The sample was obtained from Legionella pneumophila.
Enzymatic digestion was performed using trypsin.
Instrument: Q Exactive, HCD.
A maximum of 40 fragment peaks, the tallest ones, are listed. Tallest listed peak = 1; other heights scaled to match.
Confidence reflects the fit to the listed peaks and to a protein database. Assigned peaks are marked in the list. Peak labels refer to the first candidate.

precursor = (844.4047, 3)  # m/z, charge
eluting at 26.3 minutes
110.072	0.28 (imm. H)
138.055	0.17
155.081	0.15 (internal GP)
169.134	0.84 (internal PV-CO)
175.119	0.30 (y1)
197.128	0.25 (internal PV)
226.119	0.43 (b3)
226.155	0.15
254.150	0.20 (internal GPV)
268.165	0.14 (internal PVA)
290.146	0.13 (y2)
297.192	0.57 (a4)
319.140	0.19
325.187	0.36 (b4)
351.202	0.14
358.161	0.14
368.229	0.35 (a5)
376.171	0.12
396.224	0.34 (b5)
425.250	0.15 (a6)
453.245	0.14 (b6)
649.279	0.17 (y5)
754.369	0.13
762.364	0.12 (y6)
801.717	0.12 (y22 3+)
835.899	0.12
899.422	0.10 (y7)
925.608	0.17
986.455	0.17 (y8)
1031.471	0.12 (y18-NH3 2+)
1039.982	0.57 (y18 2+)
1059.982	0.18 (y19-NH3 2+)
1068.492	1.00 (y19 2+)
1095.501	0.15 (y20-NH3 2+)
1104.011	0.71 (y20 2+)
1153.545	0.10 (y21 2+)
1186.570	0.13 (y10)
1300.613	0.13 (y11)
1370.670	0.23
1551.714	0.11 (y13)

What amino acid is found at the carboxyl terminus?
R = arginine.

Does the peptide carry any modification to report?
Nope.

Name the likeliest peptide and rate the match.
AGPVAGPMAEVNHNSLSHLTEEDR (99%)